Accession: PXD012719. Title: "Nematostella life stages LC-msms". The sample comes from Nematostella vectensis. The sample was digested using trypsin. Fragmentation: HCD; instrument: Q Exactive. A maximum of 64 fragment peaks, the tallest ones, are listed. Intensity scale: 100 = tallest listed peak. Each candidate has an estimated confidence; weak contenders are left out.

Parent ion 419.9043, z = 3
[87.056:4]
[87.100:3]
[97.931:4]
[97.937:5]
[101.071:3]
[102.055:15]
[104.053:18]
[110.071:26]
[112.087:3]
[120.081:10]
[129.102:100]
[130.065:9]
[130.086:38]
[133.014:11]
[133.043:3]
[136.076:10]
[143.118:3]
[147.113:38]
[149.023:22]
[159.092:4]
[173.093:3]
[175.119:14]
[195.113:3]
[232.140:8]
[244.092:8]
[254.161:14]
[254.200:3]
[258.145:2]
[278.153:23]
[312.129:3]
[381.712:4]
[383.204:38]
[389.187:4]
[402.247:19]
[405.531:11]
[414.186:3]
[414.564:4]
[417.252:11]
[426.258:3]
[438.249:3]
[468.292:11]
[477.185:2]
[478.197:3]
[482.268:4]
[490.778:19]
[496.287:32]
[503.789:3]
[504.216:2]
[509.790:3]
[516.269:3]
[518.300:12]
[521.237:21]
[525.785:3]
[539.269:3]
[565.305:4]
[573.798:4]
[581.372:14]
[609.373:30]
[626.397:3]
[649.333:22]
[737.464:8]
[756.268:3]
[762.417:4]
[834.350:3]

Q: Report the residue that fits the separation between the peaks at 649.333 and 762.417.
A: The separation is 113.084, consistent with leucine or isoleucine (L/I) at residue mass 113.084.

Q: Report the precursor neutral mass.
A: 1256.691 Da, obtained as 3 × (m/z − 1.00728).

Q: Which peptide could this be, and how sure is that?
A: {"RPEILKNEMK": "high"}

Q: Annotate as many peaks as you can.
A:
147.113,y1+ +K
278.153,y2+ +M
521.237,y4+ +NE
649.333,y5+ +K
762.417,y6+ +L
381.712,y6++
438.249,y7++ +I
254.161,b2+ +RP
383.204,b3+ +E
496.287,b4+ +I
609.373,b5+ +L
737.464,b6+ +K
426.258,b7++ +N
490.778,b8++ +E
129.102,y1-H2O+
130.086,y1-NH3+
389.187,y3-H2O+
504.216,y4-NH3+
417.252,b7-H2O++
482.268,b8-NH3++
468.292,a4+
581.372,a5+
244.092,int. NE
87.056,imm. N
102.055,imm. E
104.053,imm. M
112.087,imm. R-NH3

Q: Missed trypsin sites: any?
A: missed=1; after K6.